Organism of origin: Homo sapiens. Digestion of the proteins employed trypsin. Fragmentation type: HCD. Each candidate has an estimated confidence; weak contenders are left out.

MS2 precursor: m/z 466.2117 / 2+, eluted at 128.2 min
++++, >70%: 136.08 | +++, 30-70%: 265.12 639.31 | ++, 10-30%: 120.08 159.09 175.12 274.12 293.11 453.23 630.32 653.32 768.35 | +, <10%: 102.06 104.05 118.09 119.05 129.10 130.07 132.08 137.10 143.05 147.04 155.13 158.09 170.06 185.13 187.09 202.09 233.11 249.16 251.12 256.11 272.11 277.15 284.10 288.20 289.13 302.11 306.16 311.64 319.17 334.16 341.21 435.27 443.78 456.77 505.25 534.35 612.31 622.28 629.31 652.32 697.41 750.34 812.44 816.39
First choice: YEWFMR
Reliability: confident, 99%
Also possible: none
PTMs: none; Calculated mass: 930.4058 Da; Matched intensity: 67%; Cleavages seen: 5 of 5; Order not fixed by the main ion series: none
Peaks accounted for: Imm-E at 102.06, Imm-M at 104.05, Imm-F at 120.08, Imm-Y at 136.08, y1-NH3 at 158.09, Imm-W at 159.09, y1 at 175.12, a2 at 265.12, y2-NH3 at 289.13, b2 at 293.11, y2 at 306.16, y4-NH3²⁺ at 311.64, internal WF at 334.16, y3 at 453.23, y4-NH3 at 622.28, y4 at 639.31, y5-H2O at 750.34, y5 at 768.35